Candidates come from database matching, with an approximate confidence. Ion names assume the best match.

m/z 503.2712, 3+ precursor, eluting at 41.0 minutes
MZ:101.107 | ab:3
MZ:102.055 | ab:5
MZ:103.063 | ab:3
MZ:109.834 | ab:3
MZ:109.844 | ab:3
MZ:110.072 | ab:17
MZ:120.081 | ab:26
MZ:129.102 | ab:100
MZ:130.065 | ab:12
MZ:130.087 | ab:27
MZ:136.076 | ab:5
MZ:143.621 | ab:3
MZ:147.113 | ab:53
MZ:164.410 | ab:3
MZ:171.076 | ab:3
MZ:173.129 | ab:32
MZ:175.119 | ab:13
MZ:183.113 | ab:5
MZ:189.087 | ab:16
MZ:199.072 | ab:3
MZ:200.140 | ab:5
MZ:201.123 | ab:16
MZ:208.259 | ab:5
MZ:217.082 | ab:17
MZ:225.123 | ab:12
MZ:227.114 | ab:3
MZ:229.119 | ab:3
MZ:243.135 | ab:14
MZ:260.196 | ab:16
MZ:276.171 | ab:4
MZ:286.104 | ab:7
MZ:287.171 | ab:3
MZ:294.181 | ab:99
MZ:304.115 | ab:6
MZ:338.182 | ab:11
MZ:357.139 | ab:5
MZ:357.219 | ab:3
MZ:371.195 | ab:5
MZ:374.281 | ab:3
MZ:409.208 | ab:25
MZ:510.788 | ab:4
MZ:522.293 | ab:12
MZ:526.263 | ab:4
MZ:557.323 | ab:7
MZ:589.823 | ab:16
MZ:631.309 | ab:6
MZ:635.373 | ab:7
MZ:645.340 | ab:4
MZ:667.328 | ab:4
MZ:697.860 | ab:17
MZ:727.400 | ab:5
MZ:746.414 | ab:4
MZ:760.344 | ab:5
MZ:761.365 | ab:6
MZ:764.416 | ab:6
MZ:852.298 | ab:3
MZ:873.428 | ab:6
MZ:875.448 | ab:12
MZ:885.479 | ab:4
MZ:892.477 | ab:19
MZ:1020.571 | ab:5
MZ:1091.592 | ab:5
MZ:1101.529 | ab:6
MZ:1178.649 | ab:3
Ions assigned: 147.113 = y1, 294.181 = y2, 409.208 = y3, 522.293 = y4, 635.373 = y5, 764.416 = y6, 892.477 = y7, 1020.571 = y8, 510.788 = y8++, 1178.649 = y10, 589.823 = y10++, 697.860 = y12++, 201.123 = b2, 873.428 = b8, 129.102 = y1-H2O, 130.087 = y1-NH3, 276.171 = y2-H2O, 746.414 = y6-H2O, 875.448 = y7-NH3, 645.340 = y11-H2O++, 183.113 = b2-H2O, 173.129 = a2, 189.087 = int SE-CO, 199.072 = int SE-H2O, 200.140 = int AK, 217.082 = int SE, 225.123 = int EL-H2O, 229.119 = int ID, 243.135 = int EL, 286.104 = int SES-H2O, 287.171 = int SAK, 304.115 = int SES, 371.195 = int QEL, 101.107 = imm K, 102.055 = imm E, 120.081 = imm F
Candidate: ISESAKQELIDFK, probability 99%
Calculated mass: 1506.7930 Da
Error: -0.8 ppm
Share of listed intensity explained: 78%
Backbone bonds with an ion: 11 of 12
Protein: Sorting nexin-6 (SNX6, Q9UNH7)
Species: Homo sapiens
Residues the ladder does not order: S4-A5

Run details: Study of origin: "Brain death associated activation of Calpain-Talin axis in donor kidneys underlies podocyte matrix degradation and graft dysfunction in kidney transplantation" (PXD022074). Species: Homo sapiens. The sample: run type: fraction series; material: kidney cortex biopsy, pooled; fraction: gel slice 14. The protease here was trypsin. Analysis was carried out on Q Exactive HF.